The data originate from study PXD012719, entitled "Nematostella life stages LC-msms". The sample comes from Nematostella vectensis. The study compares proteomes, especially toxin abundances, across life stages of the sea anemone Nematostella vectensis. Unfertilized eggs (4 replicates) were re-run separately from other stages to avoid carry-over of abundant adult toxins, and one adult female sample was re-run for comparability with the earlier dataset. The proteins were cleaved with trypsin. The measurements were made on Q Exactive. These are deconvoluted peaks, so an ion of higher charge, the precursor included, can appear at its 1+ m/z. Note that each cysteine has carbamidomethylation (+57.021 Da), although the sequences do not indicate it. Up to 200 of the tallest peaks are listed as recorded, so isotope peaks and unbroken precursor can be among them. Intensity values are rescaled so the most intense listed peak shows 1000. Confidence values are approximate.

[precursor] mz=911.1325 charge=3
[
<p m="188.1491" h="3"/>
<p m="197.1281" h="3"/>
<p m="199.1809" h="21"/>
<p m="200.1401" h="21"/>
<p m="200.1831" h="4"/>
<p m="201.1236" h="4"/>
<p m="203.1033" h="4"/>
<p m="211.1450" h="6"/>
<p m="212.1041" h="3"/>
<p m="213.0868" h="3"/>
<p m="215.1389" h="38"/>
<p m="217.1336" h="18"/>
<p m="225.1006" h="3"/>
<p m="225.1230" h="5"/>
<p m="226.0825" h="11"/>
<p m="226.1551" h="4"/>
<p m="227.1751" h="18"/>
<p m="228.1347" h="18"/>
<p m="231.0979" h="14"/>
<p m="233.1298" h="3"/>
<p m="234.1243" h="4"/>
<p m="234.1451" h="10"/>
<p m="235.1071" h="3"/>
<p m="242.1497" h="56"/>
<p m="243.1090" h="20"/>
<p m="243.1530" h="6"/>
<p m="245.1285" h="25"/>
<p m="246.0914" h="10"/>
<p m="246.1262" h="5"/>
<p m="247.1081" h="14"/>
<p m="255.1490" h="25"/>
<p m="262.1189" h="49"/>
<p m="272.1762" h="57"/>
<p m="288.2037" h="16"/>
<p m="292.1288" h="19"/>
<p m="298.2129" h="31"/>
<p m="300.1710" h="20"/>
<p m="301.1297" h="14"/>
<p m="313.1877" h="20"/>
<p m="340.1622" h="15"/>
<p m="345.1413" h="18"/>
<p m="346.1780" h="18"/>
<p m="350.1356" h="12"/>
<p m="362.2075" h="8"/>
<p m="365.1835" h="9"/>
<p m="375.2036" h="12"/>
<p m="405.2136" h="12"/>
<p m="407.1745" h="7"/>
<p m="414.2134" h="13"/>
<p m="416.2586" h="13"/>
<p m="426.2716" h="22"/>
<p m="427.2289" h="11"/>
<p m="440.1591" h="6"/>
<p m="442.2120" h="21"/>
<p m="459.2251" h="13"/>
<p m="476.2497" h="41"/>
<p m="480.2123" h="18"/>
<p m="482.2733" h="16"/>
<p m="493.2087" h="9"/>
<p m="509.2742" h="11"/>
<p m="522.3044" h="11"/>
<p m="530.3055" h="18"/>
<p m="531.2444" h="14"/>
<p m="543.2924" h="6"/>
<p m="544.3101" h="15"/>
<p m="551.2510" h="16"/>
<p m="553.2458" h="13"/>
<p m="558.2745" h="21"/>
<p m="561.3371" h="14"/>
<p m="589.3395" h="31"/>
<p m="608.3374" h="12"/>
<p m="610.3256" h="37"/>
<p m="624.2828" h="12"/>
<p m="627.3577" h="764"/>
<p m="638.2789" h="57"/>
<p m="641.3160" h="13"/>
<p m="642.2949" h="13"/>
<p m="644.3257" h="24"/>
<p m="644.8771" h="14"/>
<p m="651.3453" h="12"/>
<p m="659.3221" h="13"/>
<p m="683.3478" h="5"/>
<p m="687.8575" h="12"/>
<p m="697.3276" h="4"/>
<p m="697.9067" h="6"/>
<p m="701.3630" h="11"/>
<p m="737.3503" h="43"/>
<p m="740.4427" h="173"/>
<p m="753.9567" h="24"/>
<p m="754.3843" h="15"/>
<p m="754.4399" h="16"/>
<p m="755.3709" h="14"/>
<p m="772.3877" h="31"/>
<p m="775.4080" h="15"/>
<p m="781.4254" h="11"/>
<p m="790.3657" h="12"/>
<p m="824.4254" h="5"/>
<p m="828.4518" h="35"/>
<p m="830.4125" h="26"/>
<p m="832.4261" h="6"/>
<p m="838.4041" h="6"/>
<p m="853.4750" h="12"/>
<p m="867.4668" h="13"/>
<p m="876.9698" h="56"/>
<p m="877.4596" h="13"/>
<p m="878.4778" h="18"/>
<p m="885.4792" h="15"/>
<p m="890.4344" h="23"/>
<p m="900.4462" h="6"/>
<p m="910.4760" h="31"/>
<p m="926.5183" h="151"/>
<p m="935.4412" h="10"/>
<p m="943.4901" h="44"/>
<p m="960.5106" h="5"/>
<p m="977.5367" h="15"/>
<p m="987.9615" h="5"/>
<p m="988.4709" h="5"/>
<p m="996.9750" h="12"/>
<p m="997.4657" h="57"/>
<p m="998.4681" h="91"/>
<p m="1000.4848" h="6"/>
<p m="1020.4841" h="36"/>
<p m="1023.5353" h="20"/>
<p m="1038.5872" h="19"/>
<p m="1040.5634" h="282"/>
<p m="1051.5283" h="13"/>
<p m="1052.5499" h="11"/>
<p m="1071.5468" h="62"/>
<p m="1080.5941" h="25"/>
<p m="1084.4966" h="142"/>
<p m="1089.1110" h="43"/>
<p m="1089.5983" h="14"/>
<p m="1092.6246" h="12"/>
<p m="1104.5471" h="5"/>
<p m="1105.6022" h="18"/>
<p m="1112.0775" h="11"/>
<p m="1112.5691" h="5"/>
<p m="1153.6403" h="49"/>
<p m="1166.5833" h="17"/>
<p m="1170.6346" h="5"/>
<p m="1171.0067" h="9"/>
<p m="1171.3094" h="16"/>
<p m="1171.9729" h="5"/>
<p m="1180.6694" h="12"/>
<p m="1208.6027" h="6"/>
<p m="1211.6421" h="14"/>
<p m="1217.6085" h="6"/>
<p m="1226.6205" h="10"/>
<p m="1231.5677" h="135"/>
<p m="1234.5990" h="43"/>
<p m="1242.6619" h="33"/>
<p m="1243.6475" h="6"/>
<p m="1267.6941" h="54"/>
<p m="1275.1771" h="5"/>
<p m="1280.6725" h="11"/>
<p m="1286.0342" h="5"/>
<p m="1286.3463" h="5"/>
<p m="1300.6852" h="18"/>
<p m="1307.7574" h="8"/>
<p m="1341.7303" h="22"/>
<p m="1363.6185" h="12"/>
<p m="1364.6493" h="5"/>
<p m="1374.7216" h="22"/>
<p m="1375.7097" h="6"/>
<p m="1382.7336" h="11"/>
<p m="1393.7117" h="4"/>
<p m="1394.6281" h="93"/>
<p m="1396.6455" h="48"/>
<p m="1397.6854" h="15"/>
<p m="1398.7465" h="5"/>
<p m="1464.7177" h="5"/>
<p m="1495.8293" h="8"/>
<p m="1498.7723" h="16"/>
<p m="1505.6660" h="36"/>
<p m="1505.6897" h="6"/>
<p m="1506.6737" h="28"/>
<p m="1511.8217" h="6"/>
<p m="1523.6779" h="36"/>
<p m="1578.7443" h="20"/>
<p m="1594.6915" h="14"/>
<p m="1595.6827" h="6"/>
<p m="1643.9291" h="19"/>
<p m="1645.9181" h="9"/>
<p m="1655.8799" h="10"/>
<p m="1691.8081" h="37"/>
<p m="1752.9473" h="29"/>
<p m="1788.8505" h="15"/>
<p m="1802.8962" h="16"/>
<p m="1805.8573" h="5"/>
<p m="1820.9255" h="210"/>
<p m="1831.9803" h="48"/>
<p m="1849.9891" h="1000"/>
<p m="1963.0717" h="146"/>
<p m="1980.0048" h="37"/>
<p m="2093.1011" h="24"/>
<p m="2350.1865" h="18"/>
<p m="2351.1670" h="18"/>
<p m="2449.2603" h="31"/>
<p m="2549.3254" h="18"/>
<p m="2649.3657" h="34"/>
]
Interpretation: WLKDGTELQYTENINWIPNQLR
How sure: 0.99
Precursor mass error: -0.3 ppm | Share of listed intensity explained: 30% | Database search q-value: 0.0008 | From protein: Neuroglian (NEMVEDRAFT_v1g240518, A7RT95) | Residues: 632-653 | Protein's organism: Nematostella vectensis | Order taken from the database: W1-L2, K3-D4, G5-T6, Y10-E12, L21-R22
Peak labels: 272.1762: a2, 288.2037: y2, 300.1710: b2, 340.1622: PNQ internal, 345.1413: TEN internal, 362.2075: y6-NH3^2+, 405.2136: LQY internal, 414.2134: INW internal, 416.2586: y3, 530.3055: y4, 543.2924: b4, 610.3256: y5-NH3, 627.3577: y5, 659.3221: b11-H2O^2+, 683.3478: b6-H2O, 701.3630: b6, 740.4427: y6, 830.4125: b7, 926.5183: y7, 943.4901: b8, 987.9615: b16-NH3^2+, 988.4709: b16-NH3^2+ 13C, 1023.5353: y8-NH3, 1040.5634: y8, 1071.5468: b9, 1153.6403: y9, 1267.6941: y10, 1578.7443: b13, 1788.8505: b15-NH3, 1805.8573: b15